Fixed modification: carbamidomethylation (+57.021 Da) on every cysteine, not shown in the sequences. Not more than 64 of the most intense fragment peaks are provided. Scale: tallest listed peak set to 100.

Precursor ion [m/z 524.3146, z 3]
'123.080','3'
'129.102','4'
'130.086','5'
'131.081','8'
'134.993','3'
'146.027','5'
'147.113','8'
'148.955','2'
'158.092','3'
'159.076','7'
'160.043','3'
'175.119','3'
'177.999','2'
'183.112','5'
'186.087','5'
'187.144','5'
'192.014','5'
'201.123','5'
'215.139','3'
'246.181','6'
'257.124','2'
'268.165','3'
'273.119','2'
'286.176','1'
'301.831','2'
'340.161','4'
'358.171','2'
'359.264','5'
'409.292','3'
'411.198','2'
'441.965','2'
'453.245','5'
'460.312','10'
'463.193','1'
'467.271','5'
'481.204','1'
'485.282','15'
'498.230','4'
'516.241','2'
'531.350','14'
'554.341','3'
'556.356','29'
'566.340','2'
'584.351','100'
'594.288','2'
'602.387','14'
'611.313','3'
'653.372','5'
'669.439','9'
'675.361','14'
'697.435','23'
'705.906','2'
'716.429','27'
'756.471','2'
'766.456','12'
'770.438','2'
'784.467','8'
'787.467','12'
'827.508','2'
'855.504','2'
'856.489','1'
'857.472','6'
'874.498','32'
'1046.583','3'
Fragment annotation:
y1-18	129.10
y1-17	130.09
internal-AS-28	131.08
y1	147.11
internal-AN-28	158.09
internal-AS	159.08
internal-IS-18	183.11
internal-AN	186.09
internal-TI-28	187.14
internal-IS	201.12
internal-TI	215.14
y2	246.18
internal-ANA	257.12
internal-ATI-18	268.17
internal-SAN	273.12
internal-ATI	286.18
internal-NAAT	358.17
y3	359.26
y4	460.31
b5-18	467.27
b5	485.28
y5	531.35
a6	556.36
b6-18	566.34
b6	584.35
y6	602.39
a7	669.44
b7	697.44
y7	716.43
a8	756.47
b8-18	766.46
y8-17	770.44
b8	784.47
y8	787.47
a9	827.51
b9	855.50
y9-18	856.49
y9-17	857.47
y9	874.50
Rank 1: VRAASVISANAATIVK (0.99)
Monoisotopic mass: 1569.9202 Da
Precursor error: +1.1 ppm
Bonds covered: 11 of 15
Protein: Allophycocyanin beta chain (apcB, Q01952)
Protein positions: 38-53
Organism: Synechocystis sp.
Neutral mass: 1569.922 Da
Stretches of unproven order: V1-S5

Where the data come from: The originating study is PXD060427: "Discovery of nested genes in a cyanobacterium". This sample is of Synechocystis sp. PCC 6803 origin. The sample: strain: PCC 6803; material: cells; genotype: wild type with plasmid pVZ322S expressing Chr1_116115-3xFLAG; treatment: bait: Chr1_116115-3xFLAG; time: 24 h after rhamnose induction; medium: CD medium (high-density cultivation); extract: anti-FLAG co-immunoprecipitation eluate. Enzymatic digestion was performed using trypsin. MS used: Q Exactive HF. Fragment peaks have been charge-reduced to 1+ wherever their charge could be determined.